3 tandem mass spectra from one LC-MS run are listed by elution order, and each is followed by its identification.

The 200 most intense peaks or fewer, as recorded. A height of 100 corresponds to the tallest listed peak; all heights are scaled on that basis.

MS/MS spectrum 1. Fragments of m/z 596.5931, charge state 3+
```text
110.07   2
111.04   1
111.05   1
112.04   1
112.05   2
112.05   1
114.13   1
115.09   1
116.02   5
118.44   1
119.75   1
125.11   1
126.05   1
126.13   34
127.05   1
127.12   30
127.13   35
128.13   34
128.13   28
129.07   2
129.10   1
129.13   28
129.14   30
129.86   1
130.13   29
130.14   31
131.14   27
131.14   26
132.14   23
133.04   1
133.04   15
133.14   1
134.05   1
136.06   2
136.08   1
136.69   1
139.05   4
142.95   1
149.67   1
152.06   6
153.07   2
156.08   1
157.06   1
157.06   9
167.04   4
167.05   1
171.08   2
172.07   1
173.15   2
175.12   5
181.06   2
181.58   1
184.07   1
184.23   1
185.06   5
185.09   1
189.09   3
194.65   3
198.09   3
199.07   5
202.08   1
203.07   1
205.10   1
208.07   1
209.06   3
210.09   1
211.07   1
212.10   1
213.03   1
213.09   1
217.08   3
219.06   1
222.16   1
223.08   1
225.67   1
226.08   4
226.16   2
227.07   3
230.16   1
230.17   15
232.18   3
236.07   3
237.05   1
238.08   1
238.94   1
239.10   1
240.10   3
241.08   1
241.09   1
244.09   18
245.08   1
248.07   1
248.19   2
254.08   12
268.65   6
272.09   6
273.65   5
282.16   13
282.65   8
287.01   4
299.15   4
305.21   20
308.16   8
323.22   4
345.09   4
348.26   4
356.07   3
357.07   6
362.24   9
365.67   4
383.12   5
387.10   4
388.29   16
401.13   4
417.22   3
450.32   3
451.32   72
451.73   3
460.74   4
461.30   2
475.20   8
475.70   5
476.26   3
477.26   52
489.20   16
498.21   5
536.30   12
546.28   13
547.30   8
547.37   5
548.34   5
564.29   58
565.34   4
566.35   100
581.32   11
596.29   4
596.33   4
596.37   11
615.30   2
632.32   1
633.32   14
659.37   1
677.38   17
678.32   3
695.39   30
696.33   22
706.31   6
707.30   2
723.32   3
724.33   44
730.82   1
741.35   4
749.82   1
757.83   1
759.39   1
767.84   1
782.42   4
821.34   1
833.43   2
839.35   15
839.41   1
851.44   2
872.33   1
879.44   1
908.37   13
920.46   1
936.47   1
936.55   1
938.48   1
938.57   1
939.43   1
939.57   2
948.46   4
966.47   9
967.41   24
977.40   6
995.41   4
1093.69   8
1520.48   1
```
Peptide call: (tmtpro)-GDSC(cam)DS(ph)SEDK(tmtpro)
ID confidence: probable, 95%
Peak annotations: 126.13 is tag reporter, 127.12 is tag reporter, 127.13 is tag reporter, 128.13 is tag reporter, 128.13 is tag reporter, 129.13 is tag reporter, 129.14 is tag reporter, 130.13 is tag reporter, 130.14 is tag reporter, 131.14 is tag reporter, 131.14 is tag reporter, 132.14 is tag reporter, 133.04 is Imm-C(cam), 133.14 is tag reporter, 134.05 is Imm-C(cam)+i, 185.06 is internal DS-18, 189.09 is internal SE-28, 199.07 is internal SE-18, 203.07 is internal DS, 217.08 is internal SE, 226.16 is y1^2, 227.07 is internal ED-18, 245.08 is internal ED, 248.07 is internal SC(cam), 305.21 is intact tag, 362.24 is b1, 451.32 is y1, 477.26 is b2, 536.30 is a3, 546.28 is b3-18, 548.34 is y2-18, 564.29 is b3, 566.35 is y2, 677.38 is y3-18, 695.39 is y3, 696.33 is a4, 706.31 is b4-18, 724.33 is b4, 782.42 is y4, 821.34 is b5-18, 839.35 is b5, 851.44 is y5-98, 908.37 is b6-98, 966.47 is y6-98, 995.41 is b7-98

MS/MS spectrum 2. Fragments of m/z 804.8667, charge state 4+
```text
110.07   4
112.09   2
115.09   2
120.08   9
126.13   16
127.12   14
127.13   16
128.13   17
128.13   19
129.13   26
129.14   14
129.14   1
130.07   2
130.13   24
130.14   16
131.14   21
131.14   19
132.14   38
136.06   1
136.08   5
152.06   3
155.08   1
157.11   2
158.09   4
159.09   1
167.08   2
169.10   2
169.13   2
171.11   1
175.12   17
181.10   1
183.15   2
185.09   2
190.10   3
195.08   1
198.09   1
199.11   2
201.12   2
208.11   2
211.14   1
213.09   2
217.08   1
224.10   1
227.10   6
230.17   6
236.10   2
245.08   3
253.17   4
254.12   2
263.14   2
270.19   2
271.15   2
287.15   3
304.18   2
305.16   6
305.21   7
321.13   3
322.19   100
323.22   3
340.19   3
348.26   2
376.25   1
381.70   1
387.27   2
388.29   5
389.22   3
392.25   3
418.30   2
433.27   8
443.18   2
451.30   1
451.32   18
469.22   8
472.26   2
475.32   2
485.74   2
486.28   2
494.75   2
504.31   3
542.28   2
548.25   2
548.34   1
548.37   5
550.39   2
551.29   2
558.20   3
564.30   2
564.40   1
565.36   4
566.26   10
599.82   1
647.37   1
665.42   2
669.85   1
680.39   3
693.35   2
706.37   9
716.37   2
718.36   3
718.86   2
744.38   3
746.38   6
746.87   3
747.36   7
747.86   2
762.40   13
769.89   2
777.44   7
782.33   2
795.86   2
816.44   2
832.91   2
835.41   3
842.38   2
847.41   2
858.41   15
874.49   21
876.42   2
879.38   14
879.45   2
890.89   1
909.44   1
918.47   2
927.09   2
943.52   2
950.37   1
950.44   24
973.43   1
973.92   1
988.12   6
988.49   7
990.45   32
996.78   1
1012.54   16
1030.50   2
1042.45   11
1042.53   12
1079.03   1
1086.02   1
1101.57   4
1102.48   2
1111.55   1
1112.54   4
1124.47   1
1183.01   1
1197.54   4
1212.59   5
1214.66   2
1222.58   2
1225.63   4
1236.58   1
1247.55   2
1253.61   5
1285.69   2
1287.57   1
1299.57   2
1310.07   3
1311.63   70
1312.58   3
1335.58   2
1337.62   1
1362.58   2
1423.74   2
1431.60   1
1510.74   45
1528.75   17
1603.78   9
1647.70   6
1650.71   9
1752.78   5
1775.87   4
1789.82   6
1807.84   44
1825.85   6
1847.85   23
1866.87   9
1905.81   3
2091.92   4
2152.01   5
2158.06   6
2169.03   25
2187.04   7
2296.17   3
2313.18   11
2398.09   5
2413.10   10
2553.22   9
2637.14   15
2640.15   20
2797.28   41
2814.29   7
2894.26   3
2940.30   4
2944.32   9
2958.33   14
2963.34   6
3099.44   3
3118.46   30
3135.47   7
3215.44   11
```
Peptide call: (tmtpro)-QASDEDFRIS(ph)QEDLRYPTDEDFR
ID confidence: secure, 99%
Peak annotations: 112.09 is Imm-R-17, 120.08 is Imm-F, 126.13 is tag reporter, 127.12 is tag reporter, 127.13 is tag reporter, 128.13 is tag reporter, 128.13 is tag reporter, 129.13 is tag reporter, 129.14 is tag reporter, 129.14 is tag reporter, 130.13 is tag reporter, 130.14 is tag reporter, 131.14 is tag reporter, 131.14 is tag reporter, 132.14 is tag reporter, 136.08 is Imm-Y, 157.11 is y1-18, 158.09 is y1-17, 171.11 is internal PT-28, 175.12 is y1, 181.10 is internal PT-18, 199.11 is internal PT, 217.08 is internal TD, 245.08 is internal DE, 270.19 is internal RI, 304.18 is y2-18, 305.16 is y2-17, 305.21 is intact tag, 322.19 is y2, 433.27 is b1, 443.18 is internal PTDE, 504.31 is b2, 548.25 is y4-18, 558.20 is internal PTDED, 566.26 is y4, 706.37 is b4, 718.36 is b10-98^2, 782.33 is y6, 835.41 is b5, 842.38 is y13^2, 879.38 is y7, 950.44 is b6, 1042.45 is y8, 1183.01 is y18-17^2, 1236.58 is b8-17, 1253.61 is b8, 1311.63 is y10, 1752.78 is y14-98, 1807.84 is b13-98, 1905.81 is b13, 2169.03 is y17-98, 2413.10 is y19-98, 2553.22 is b19-98, 2797.28 is b21-98

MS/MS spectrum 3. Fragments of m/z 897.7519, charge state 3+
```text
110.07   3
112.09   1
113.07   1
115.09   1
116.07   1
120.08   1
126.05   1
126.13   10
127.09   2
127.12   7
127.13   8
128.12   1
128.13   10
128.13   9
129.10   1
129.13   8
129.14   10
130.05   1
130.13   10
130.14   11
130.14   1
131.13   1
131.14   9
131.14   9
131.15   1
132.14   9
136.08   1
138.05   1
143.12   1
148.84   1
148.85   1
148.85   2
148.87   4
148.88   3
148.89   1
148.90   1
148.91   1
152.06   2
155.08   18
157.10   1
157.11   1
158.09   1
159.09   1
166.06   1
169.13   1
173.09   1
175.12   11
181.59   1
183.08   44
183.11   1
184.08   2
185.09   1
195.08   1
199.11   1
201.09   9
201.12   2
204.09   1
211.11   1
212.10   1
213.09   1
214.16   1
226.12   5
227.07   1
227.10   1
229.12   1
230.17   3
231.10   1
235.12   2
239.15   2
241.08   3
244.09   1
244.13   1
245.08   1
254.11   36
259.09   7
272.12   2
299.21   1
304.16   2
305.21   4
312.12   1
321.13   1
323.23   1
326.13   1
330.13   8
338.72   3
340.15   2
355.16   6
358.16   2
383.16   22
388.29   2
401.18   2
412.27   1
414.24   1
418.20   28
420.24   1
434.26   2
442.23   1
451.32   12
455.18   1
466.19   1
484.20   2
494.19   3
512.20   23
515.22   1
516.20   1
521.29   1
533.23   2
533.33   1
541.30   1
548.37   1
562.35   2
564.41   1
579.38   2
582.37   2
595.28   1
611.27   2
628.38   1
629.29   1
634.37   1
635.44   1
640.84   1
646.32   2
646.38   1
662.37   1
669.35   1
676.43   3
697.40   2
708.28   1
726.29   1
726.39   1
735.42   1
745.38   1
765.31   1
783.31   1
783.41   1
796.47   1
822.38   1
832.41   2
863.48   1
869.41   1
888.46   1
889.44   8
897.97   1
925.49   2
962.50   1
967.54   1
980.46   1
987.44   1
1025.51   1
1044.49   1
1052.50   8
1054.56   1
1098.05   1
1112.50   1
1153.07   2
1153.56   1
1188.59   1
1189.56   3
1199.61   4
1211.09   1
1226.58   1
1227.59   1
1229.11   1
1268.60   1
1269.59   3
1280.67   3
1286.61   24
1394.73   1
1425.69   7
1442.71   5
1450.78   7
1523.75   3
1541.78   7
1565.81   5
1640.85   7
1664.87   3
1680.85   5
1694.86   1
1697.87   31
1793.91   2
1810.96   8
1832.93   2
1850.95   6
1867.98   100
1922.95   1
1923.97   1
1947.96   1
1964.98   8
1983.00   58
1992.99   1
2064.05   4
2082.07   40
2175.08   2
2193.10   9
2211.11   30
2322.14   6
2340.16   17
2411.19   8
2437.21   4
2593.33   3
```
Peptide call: (ac)-S(ph)AAEEVDGLGVVRPHYGSVLDNER
ID confidence: secure, 99%
Peak annotations: 110.07 is Imm-H, 112.09 is Imm-R-17, 126.13 is tag reporter, 127.12 is tag reporter, 127.13 is tag reporter, 128.12 is tag reporter, 128.13 is tag reporter, 128.13 is tag reporter, 129.10 is internal GV-28, 129.13 is tag reporter, 129.14 is tag reporter, 130.13 is tag reporter, 130.14 is tag reporter, 130.14 is tag reporter, 131.13 is tag reporter, 131.14 is tag reporter, 131.14 is tag reporter, 131.15 is tag reporter, 132.14 is tag reporter, 136.08 is Imm-Y, 157.10 is internal GV, 157.11 is y1-18, 158.09 is y1-17, 173.09 is internal AE-28, 175.12 is y1, 183.08 is b2-98, 184.08 is b2-98+i, 201.09 is internal AE, 201.12 is internal EV-28, 211.11 is internal EV-18, 226.12 is internal GSV-18, 229.12 is internal EV, 231.10 is internal EE-28, 235.12 is internal PH, 241.08 is internal EE-18, 244.09 is internal NE, 244.13 is internal GSV, 254.11 is b3-98, 259.09 is internal EE, 272.12 is internal AAE, 304.16 is y2, 312.12 is internal AEE-18, 330.13 is internal AEE, 340.15 is internal EEV-18, 358.16 is internal EEV, 383.16 is b4-98, 401.18 is y3-17, 412.27 is internal GVVR, 418.20 is y3, 442.23 is internal VLDN, 512.20 is b5-98, 515.22 is y4-18, 516.20 is y4-17, 533.23 is y4, 595.28 is y10^2, 611.27 is b6-98, 629.29 is y5-17, 646.32 is y5, 726.29 is b7-98, 745.38 is y6, 783.31 is b8-98, 832.41 is y7, 889.44 is y8, 925.49 is y17-18^2, 1052.50 is y9, 1189.56 is y10, 1268.60 is y11-18, 1269.59 is y11-17, 1286.61 is y11, 1425.69 is y12-17, 1442.71 is y12, 1541.78 is y13, 1640.85 is y14, 1680.85 is y15-17, 1697.87 is y15, 1793.91 is y16-17, 1810.96 is y16, 1850.95 is y17-17, 1867.98 is y17, 1947.96 is b19-98, 1964.98 is y18-18, 1983.00 is y18, 2064.05 is y19-18, 2082.07 is y19, 2193.10 is y20-18, 2211.11 is y20, 2322.14 is y21-18, 2340.16 is y21, 2411.19 is y22

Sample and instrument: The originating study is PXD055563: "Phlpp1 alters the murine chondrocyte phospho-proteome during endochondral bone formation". Species: Mus musculus. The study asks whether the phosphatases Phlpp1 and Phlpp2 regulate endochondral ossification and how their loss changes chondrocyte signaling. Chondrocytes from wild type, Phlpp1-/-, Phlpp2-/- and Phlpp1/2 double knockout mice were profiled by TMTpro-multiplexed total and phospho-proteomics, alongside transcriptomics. Recorded for this sample: material: chondrocytes; extract: phosphopeptide enriched (Fe-NTA); fraction: 05. The digesting enzyme was trypsin. MS instrument: Orbitrap Fusion Lumos.